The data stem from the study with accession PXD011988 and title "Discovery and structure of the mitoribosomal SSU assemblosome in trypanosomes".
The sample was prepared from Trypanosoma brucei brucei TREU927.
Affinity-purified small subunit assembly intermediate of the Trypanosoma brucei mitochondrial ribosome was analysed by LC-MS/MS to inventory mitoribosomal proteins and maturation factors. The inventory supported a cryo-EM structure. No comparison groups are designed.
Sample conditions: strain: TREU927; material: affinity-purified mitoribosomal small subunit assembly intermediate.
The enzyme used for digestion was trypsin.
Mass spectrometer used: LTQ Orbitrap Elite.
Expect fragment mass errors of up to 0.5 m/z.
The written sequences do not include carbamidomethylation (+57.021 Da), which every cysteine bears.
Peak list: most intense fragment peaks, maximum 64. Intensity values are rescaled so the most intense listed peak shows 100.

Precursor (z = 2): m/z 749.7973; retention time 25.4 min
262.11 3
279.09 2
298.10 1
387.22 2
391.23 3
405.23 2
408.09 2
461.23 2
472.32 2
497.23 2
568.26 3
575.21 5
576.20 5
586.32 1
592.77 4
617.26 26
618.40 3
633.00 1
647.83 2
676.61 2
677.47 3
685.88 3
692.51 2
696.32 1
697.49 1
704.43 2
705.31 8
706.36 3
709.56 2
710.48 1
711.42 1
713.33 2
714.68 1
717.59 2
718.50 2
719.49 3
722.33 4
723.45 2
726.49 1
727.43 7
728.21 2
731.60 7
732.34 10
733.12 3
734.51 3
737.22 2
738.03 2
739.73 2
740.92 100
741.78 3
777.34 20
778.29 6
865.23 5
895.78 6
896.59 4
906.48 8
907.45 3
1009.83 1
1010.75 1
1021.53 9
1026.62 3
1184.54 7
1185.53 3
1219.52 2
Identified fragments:
  262.11 y2 +SR
  391.23 y3 +E
  617.26 y5 +PE
  777.34 y6 +C
  906.48 y7 +E
  1021.53 y8 +D
  1184.54 y9 +Y
  592.77 y9(2+)
  685.88 y10(2+) +W
  722.33 b5
  575.21 b4-H2O
  576.20 b4-NH3
  704.43 b5-H2O
  705.31 b5-NH3
  865.23 b6-NH3
  740.92 precursor-H2O(2+)
  618.40 y5 13C
  706.36 b5-NH3 13C
  723.45 b5 13C
  778.29 y6 13C
  907.45 y7 13C
  1185.53 y9 13C
Call: QWYDECPEESR - confident, 99%
Molecular formula: C63H87N17O24S
Calculated monoisotopic mass: 1497.5831 Da
Intensity explained: 69%
Bonds covered: 8 of 10
Source protein: Kinetoplast polyadenylation/uridylation factor 2 (Tb11.01.5980, Q381Z9)
Observed mass: 1497.580 Da
Residues whose order the peaks leave open: P7-E8, S10-R11